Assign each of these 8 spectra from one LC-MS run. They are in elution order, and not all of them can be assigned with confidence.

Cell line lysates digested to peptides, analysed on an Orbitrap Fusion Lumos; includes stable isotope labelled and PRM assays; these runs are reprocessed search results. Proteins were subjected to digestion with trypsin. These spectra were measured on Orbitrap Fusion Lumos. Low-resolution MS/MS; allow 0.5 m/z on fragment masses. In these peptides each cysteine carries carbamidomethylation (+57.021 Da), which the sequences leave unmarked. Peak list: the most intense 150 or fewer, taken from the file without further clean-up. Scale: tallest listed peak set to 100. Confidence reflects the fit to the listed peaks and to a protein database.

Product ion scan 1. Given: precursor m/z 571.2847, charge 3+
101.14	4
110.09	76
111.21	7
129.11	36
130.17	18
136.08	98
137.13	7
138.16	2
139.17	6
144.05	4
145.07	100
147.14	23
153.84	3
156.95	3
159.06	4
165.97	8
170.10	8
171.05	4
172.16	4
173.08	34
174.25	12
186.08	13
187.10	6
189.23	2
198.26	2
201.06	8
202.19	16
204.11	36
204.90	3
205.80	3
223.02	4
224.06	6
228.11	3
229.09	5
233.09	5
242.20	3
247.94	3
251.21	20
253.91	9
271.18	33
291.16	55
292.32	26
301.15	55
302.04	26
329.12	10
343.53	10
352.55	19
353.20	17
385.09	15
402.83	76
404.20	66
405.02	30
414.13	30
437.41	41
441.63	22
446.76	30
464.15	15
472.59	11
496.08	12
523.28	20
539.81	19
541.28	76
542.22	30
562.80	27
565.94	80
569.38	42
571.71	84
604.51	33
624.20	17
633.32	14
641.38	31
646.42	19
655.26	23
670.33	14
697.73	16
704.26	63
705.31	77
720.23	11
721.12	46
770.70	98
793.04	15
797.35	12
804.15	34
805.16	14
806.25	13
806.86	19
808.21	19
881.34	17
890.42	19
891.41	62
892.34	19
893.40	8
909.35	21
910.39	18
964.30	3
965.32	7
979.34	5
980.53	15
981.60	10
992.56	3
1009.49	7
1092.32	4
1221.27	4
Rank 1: TAYRDNTSVYHISGK (firm, 99%)
Error: -0.2 ppm
Measured neutral mass: 1710.832 Da
Interpreted peaks: imm(H) at 110.09, y(1)-H2O at 129.11, imm(Y) at 136.08, a(2) at 145.07, y(1) at 147.14, b(2) at 173.08, y(2)-H2O at 186.08, y(2) at 204.11, y(5) 2+ at 271.18, y(3) at 291.16, y(4) at 404.20, y(5)-H2O at 523.28, y(5) at 541.28, y(5) isotope at 542.22, b(11) 2+ at 655.26, y(6) at 704.26, y(13) 2+ at 770.70, y(8) at 890.42, b(8) at 909.35

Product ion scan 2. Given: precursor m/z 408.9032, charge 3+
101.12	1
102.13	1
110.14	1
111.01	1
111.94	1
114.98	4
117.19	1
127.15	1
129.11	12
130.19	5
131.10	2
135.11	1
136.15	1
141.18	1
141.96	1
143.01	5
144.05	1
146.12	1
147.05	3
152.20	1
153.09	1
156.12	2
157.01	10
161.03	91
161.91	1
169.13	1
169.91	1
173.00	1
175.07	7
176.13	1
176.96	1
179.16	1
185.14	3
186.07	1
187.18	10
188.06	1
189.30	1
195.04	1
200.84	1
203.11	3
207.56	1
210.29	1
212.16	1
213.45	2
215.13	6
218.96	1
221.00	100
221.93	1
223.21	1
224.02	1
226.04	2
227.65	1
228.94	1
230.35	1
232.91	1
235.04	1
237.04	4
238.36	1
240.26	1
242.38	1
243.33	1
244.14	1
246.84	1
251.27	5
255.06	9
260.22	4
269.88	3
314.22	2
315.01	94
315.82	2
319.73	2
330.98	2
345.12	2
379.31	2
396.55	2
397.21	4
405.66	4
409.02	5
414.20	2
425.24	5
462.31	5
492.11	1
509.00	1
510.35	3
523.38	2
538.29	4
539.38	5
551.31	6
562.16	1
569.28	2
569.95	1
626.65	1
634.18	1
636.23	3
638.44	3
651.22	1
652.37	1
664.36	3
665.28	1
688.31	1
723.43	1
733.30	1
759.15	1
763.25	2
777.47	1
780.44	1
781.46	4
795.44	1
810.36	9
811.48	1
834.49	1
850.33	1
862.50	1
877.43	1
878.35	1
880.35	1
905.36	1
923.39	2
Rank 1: SDVLGDKLHIK (good, 90%)
Error: +0.3 ppm
Measured neutral mass: 1223.688 Da
Interpreted peaks: y(1)-H2O at 129.11, y(1) at 147.05, a(2) at 175.07, b(2) at 203.11, y(2) at 260.22, y(8) 2+ at 462.31, y(4) at 510.35, y(5) at 638.44, y(7) at 810.36, y(7) isotope at 811.48, y(8) at 923.39

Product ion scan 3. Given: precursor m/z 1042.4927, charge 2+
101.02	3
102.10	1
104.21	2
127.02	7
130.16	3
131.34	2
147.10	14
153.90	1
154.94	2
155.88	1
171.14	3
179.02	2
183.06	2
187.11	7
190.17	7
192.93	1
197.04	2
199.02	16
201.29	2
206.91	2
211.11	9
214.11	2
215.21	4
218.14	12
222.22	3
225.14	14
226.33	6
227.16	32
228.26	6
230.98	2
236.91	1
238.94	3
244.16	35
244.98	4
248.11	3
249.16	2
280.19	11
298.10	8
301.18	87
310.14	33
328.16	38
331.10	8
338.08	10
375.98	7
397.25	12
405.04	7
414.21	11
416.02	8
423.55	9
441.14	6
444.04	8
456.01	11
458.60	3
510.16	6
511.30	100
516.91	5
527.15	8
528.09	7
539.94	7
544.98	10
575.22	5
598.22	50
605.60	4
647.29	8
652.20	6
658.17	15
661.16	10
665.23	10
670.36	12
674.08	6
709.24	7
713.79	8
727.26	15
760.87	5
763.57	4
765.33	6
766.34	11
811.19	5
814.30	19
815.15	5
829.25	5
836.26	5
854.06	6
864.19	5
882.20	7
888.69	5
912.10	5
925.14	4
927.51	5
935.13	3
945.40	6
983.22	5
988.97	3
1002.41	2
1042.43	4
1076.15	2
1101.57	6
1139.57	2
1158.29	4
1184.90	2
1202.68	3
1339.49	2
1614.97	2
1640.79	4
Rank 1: GCPETLTH(ox)AVGMSESPIGPK (firm, 99%)
Error: -0.3 ppm
Measured neutral mass: 2082.971 Da
Interpreted peaks: y(1)-NH3 at 130.16, y(1) at 147.10, a(2) at 190.17, b(2) at 218.14, y(2)-NH3 at 227.16, y(2) at 244.16, b(3)-NH3 at 298.10, y(3) at 301.18, y(4)-NH3 at 397.25, y(4) at 414.21, a(4) at 416.02, b(4) at 444.04, y(5) at 511.30, b(5)-H2O at 527.15, b(5) at 544.98, y(6) at 598.22, b(6) at 658.17, b(13)-H2O 2+ at 670.36, y(7)-H2O at 709.24, y(14) 2+ at 713.79, y(7) at 727.26, y(8) at 814.30, y(8) isotope at 815.15, y(9)-H2O at 927.51, y(9) at 945.40, b(9) at 983.22, y(11) at 1101.57, b(13)-H2O at 1339.49, y(16) at 1640.79

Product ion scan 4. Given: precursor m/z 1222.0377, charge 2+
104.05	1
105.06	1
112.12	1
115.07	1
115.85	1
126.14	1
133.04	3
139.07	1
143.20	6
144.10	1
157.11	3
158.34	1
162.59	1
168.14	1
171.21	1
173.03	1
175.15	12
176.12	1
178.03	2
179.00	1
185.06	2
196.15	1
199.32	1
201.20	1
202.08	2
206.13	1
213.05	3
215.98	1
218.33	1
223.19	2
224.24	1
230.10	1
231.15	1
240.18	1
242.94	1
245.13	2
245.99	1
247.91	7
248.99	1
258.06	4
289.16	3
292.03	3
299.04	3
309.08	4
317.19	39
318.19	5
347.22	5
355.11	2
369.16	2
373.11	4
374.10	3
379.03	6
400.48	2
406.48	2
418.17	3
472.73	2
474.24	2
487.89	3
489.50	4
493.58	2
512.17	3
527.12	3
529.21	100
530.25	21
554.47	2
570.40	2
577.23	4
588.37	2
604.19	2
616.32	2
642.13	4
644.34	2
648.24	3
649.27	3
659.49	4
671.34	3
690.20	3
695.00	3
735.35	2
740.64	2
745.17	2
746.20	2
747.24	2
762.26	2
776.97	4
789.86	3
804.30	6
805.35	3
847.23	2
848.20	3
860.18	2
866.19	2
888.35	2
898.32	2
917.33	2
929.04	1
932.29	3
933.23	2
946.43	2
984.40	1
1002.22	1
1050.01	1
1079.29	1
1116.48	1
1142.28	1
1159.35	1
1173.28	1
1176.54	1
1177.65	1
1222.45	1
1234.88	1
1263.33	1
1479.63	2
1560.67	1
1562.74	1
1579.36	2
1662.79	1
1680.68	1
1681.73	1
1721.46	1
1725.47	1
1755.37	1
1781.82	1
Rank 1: GISCMNTTVSESPFKCDPDAAR (firm, 99%)
Error: -0.2 ppm
Measured neutral mass: 2442.061 Da
Interpreted peaks: a(2) at 143.20, y(1)-H2O at 157.11, y(1) at 175.15, b(3) at 258.06, y(3) at 317.19, b(4) at 418.17, y(5)-NH3 at 512.17, y(5) at 529.21, y(5) isotope at 530.25, y(6) at 644.34, b(7)-NH3 at 747.24, y(14) 2+ at 789.86, y(7) at 804.30, y(7) isotope at 805.35, b(8)-H2O at 847.23, b(8)-NH3 at 848.20, y(8) at 932.29, y(8) isotope at 933.23

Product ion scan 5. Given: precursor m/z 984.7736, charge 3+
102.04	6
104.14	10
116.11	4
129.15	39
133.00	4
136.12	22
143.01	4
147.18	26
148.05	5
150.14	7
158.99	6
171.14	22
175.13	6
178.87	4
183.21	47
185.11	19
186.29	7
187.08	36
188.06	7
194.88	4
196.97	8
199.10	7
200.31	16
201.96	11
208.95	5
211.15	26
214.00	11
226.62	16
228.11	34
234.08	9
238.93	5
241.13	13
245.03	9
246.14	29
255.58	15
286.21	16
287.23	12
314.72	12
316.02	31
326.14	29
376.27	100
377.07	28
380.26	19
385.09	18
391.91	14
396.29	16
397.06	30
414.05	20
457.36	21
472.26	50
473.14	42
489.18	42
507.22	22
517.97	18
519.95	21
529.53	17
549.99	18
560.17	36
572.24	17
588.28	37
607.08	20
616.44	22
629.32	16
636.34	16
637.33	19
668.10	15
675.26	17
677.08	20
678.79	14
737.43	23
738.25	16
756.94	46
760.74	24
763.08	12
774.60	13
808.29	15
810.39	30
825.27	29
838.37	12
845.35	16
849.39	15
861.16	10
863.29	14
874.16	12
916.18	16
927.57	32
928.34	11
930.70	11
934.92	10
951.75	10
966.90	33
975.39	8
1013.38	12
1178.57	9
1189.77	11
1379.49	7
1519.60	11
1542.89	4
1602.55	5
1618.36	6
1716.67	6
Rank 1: VADEM(ox)DVMLGQEVGYSIRFEDCSSAK (fair, 75%); alternatively VADEMDVM(ox)LGQEVGYSIRFEDCSSAK (speculative, 10%)
Measured neutral mass: 2951.299 Da
Interpreted peaks (best match): imm(M) at 104.14, y(1)-H2O at 129.15, imm(Y) at 136.12, a(2) at 143.01, y(1) at 147.18, b(2) at 171.14, y(4) 2+ at 196.97, b(3) at 286.21, b(4)-H2O at 397.06, y(8) 2+ at 472.26, y(10) 2+ at 607.08, y(13) 2+ at 760.74, b(17) 2+ at 927.57, y(17) 2+ at 966.90, y(13) at 1519.60

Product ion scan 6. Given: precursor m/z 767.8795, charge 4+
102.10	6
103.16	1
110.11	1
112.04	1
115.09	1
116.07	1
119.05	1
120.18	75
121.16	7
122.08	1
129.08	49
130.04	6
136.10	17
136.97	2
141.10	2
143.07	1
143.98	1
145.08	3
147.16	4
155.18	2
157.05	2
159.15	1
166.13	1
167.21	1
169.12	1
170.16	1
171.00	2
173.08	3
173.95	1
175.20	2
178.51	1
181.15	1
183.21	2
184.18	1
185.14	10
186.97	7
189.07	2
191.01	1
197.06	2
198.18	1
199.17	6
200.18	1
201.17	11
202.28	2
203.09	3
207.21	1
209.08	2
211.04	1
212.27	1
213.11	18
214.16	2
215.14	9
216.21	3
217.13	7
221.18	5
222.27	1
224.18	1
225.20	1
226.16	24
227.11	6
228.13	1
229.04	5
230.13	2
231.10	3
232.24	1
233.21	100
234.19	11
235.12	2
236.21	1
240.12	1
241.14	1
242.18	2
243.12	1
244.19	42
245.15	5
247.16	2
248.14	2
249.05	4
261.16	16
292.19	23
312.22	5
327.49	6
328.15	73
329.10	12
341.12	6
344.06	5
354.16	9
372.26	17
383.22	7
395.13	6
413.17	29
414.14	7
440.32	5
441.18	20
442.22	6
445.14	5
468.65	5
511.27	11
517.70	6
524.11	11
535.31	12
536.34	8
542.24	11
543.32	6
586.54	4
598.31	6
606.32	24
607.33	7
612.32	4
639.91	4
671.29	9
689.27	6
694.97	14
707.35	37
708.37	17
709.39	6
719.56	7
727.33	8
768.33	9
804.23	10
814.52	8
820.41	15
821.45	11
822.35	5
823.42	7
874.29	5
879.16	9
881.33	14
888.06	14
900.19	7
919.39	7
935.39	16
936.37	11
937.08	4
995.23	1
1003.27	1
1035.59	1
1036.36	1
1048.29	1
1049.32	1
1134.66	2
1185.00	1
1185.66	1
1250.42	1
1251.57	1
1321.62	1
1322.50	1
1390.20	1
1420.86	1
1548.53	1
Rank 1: FIPDDITFDDEPKDVASEVDLTAYKPK (good, 90%)
Error: -0.8 ppm
Measured neutral mass: 3067.489 Da
Interpreted peaks: imm(F) at 120.18, y(1)-H2O at 129.08, imm(Y) at 136.10, y(1) at 147.16, y(2)-H2O at 226.16, a(2) at 233.21, y(2) at 244.19, b(2) at 261.16, y(6) 2+ or y(3)-H2O at 354.16, y(3) at 372.26, y(4) at 535.31, y(5) at 606.32, y(5) isotope at 607.33, y(6) at 707.35, y(6) isotope at 708.37, y(7) at 820.41, y(15)-H2O 2+ at 823.42, b(15) 2+ at 874.29, y(16) 2+ at 881.33, y(8) at 935.39, y(8) isotope at 936.37

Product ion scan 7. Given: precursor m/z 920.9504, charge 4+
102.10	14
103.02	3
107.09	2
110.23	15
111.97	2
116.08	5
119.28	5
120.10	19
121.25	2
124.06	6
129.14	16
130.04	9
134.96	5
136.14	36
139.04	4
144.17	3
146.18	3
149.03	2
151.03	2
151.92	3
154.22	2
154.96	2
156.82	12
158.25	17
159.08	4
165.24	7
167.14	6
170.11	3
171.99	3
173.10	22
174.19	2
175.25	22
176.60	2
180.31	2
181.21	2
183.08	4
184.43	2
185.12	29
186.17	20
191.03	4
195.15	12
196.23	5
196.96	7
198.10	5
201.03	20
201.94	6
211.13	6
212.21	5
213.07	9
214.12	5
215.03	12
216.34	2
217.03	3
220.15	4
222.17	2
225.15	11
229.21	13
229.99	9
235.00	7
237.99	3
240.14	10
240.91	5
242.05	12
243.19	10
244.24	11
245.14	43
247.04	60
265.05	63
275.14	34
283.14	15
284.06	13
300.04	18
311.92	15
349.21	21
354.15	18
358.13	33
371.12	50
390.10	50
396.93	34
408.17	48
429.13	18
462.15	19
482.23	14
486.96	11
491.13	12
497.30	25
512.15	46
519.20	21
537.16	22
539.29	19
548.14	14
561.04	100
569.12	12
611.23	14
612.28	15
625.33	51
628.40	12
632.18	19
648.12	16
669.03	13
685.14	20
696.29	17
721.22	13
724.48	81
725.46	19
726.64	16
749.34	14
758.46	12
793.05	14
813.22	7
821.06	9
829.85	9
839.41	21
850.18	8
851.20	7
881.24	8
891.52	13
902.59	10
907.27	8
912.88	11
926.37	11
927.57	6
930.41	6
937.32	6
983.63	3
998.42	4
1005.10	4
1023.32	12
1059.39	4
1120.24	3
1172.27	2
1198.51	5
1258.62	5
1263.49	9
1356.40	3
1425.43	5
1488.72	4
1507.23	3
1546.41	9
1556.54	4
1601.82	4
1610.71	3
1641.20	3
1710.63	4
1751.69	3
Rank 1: EYDELAETQGKLEEKLQELEANPPSDVYLSSR (firm, 99%)
Error: -0.4 ppm
Measured neutral mass: 3679.772 Da
Interpreted peaks: a(1) at 102.10, imm(Y) at 136.14, y(1) or y(3) 2+ at 175.25, y(2)-H2O at 244.24, y(2)-NH3 at 245.14, a(2) at 265.05, b(2)-H2O at 275.14, y(3) at 349.21, b(3)-H2O at 390.10, b(3) at 408.17, y(4) at 462.15, y(9) 2+ at 512.15, b(4)-H2O at 519.20, b(4) at 537.16, y(10) 2+ at 561.04, y(5) at 625.33, b(17) 3+ at 669.03, b(6) at 721.22, y(6) at 724.48, y(6) isotope at 725.46, b(20) 3+ at 793.05, y(7) at 839.41, y(8) at 926.37, b(13)-H2O at 1488.72, y(27)-H2O 2+ at 1507.23

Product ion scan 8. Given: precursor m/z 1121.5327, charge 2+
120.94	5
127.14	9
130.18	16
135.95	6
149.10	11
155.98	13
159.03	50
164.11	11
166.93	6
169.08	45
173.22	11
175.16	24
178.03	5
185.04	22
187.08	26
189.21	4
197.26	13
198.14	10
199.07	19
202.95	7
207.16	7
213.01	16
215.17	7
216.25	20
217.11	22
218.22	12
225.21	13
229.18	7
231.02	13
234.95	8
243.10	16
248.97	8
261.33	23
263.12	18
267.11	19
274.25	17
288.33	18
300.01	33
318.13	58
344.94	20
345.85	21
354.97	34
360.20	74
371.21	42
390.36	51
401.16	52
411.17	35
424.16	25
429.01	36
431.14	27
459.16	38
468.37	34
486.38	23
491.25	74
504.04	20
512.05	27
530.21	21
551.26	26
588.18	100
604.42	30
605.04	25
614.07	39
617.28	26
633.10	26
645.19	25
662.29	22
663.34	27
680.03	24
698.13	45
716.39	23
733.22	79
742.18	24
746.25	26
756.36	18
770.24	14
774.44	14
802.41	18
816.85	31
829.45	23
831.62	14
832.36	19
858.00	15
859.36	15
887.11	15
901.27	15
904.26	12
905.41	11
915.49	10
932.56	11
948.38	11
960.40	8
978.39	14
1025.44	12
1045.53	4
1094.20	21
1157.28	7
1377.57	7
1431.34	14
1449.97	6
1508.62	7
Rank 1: SVTTDTEMWPVYVELTNEK (firm, 99%)
Error: -0.1 ppm
Measured neutral mass: 2241.051 Da
Interpreted peaks: y(1)-NH3 at 130.18, imm(Y) at 135.95, b(2)-H2O at 169.08, b(2) at 187.08, b(3) at 288.33, b(4)-H2O at 371.21, y(3) at 390.36, y(4) at 491.25, b(5) at 504.04, y(5) at 604.42, b(6) at 605.04, b(7)-H2O or y(6)-NH3 at 716.39, y(6) at 733.22, y(7) at 832.36, y(8)-NH3 or y(16) 2+ at 978.39, y(11) at 1377.57, y(12) at 1508.62